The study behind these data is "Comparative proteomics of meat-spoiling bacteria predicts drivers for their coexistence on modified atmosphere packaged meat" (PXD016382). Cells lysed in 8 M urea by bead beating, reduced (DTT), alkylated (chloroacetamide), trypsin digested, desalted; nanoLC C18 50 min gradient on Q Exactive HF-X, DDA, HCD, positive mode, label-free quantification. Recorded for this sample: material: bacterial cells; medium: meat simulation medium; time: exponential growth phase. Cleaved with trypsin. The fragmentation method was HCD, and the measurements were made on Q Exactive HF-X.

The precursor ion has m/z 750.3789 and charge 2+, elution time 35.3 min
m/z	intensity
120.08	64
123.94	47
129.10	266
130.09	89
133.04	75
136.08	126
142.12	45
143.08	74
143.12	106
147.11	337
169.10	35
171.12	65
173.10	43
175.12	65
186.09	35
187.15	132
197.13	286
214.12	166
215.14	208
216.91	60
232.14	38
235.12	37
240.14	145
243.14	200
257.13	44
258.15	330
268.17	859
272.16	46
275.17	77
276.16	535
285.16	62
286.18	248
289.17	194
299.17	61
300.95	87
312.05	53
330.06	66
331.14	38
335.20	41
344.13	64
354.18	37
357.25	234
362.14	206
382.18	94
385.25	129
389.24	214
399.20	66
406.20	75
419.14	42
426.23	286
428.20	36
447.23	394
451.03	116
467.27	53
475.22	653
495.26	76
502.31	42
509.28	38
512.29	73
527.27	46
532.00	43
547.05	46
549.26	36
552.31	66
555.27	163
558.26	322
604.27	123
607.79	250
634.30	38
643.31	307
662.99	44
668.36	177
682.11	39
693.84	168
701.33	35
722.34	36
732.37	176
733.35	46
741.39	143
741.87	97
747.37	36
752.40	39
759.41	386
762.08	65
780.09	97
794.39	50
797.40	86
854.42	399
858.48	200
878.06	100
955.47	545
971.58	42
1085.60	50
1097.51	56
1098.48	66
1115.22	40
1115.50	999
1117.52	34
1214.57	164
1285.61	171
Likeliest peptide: LTAVC[+57.0215]TGELEHGGR
Certainty: 99%
Elemental formula: C61H102N20O22S
Monoisotopic mass: 1498.7198 Da
Error: +15.6 ppm
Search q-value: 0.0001
Protein match: S-adenosylmethionine:tRNA ribosyltransferase-isomerase (queA, A0A1D2KIQ1)
Location: 115-128
Fragment ions:
- 175.12: y1
- 232.14: y2
- 289.17: y3
- 426.23: y4
- 555.27: y5
- 668.36: y6
- 797.40: y7
- 399.20: y7++
- 854.42: y8
- 955.47: y9
- 1115.50: y10
- 558.26: y10++
- 1214.57: y11
- 607.79: y11++
- 1285.61: y12
- 643.31: y12++
- 693.84: y13++
- 215.14: b2
- 286.18: b3
- 385.25: b4
- 1098.48: y10-NH3
- 634.30: y12-H2O++
- 197.13: b2-H2O
- 268.17: b3-H2O
- 527.27: b5-H2O
- 187.15: a2
- 357.25: a4
- 741.87: prec-NH3++
- 143.12: int AV-CO
- 171.12: int AV
- 173.10: int TA
- 243.14: int EL
- 272.16: int TAV
- 133.04: C(cam) immonium